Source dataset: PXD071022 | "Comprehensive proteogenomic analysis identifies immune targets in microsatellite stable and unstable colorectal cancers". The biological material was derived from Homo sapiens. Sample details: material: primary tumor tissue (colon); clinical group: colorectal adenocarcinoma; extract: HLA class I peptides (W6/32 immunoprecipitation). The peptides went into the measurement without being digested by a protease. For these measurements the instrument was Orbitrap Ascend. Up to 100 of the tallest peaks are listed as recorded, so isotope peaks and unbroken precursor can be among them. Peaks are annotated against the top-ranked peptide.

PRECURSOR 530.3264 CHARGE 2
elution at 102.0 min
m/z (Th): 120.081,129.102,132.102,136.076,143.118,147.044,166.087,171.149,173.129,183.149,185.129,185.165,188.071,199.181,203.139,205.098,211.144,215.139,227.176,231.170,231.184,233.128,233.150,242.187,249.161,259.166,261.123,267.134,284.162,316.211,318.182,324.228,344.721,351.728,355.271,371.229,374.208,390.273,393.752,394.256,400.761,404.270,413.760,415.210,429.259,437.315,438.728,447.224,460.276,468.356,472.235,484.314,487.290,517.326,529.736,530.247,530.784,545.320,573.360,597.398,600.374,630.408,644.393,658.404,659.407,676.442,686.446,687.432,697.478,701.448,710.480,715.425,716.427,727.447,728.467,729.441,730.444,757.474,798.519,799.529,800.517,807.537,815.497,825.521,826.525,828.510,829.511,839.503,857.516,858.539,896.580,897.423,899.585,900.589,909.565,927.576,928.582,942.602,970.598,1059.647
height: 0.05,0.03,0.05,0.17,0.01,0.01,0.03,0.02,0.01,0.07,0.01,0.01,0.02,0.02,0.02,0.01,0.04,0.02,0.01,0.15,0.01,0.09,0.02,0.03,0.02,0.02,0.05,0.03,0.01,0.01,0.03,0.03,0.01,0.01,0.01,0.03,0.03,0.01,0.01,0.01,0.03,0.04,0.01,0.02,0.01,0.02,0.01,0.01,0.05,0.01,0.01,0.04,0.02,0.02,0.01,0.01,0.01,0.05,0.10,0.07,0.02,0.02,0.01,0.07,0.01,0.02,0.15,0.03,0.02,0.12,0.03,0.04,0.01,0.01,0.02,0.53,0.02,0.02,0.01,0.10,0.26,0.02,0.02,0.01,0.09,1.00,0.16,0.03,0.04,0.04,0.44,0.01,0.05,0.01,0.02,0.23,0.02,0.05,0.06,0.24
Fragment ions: y2 +LA (203.139), y4 +KE (460.276), y5 +L (573.360), y6 +L (686.446), y7 +L (799.529), y8 +P (896.580), b2 +YP (261.123), b3 +L (374.208), b4 +L (487.290), b5 +L (600.374), b6 +K (728.467), b7 +E (857.516), b7++ (429.259), b8 +L (970.598), y2-H2O (185.129), b7-H2O (839.503), a2 (233.128), a7 (829.511), a8 (942.602), p (1059.647), int(PLL) (324.228), int(LLK) (355.271), int(LKE) (371.229), int(PLLL) (437.315), int(LLLK) (468.356), int(LLKE) (484.314), immonium Y (136.076)
ID: YPLLLKELA
Confidence: 99%
Modifications: none
Elemental formula: C52H86N10O13
Calculated mass: 1058.6376 Da
Bonds covered: 8 of 8
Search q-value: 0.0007
Source protein: Phosphatidylinositol 3,4,5-trisphosphate-dependent Rac exchanger 1 protein (PREX1, Q8TCU6)
Position in protein: 202-210
Species: Homo sapiens
Residues whose order the peaks leave open: none